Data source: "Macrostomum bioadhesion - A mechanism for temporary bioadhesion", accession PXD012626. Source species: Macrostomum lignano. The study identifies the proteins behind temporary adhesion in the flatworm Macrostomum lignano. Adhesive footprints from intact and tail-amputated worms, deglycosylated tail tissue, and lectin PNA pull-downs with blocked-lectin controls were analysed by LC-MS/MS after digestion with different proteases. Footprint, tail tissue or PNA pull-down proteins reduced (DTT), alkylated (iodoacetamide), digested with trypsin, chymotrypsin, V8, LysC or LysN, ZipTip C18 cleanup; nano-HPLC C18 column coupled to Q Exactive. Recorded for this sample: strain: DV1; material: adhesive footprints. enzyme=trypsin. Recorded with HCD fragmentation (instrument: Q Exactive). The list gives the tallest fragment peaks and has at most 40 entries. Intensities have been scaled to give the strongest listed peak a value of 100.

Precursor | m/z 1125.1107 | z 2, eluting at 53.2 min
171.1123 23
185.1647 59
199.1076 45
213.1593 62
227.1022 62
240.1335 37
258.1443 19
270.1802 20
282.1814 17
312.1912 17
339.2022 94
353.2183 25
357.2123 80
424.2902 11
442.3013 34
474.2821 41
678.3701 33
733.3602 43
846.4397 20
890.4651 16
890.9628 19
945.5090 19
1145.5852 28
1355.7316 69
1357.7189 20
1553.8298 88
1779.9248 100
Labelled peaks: int(IG) 171.1123, a2 185.1647, int(PT) 199.1076, b2 213.1593, int(PE) 227.1022, int(IGS-18) 240.1335, int(IGS) 258.1443, b3 270.1802, int(PLA) 282.1814, int(TPL) 312.1912, b4-18 339.2022, b4 357.2123, y3 474.2821, y12^2+ 678.3701, y6 733.3602, y7 846.4397, y16^2+ 890.4651, y16^2+ iso1 890.9628, y8 945.5090, y10 1145.5852, y12 1355.7316, y14 1553.8298, y16 1779.9248
Possible identities:
1) VIGSLPEPTPLAEVISGDWIR (99%)
PTMs: none
Elemental formula: C103H165N25O31
Theoretical neutral mass: 2248.2103 Da
Error: -1.5 ppm
Bond coverage: 11 of 20
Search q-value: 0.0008